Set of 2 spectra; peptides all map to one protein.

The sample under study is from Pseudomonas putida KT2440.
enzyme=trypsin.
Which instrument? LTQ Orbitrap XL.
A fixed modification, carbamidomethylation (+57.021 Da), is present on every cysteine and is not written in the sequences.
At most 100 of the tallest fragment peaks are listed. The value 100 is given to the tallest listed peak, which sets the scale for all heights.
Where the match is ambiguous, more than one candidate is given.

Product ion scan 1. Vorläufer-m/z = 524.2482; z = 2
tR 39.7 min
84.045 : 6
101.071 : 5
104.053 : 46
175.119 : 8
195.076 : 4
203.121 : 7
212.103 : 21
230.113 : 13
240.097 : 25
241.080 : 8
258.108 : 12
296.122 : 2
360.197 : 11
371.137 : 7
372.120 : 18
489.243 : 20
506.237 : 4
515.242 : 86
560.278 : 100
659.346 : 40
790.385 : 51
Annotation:
y5	560.278
precursor-H2O²⁺	515.242
y7	790.385
imm M	104.053
y6	659.346
b2-H2O	240.097
y4	489.243
b3-NH3	372.120
a2	230.113
b2	258.108
y3	360.197
b2-NH3	241.080
y1	175.119
b3-H2O	371.137
imm E-H2O	84.045
a1	101.071
First choice: QEMVAENAR (prob. 0.99)

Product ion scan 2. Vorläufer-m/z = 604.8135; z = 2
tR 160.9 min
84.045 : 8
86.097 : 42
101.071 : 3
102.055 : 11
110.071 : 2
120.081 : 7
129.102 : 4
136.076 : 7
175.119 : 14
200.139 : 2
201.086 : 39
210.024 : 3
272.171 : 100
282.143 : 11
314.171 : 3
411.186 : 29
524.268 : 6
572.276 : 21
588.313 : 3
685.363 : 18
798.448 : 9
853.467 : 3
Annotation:
y2	272.171
imm L/I	86.097
int AE	201.086
b4	411.186
y5	572.276
y6	685.363
y1	175.119
b3	282.143
imm E	102.055
y7	798.448
a1	84.045
b5	524.268
int AEL	314.171
imm Q	101.071
First choice: (pyro)-QVAELINADPR (prob. 0.90)

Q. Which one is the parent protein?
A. Cysteine desulfurase IscS (iscS, Q88PK8).

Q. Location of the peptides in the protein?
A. QVAELINADPR (57-67), QEMVAENAR (261-269).

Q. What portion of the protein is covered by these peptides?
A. 20 of 404 residues covered (5%).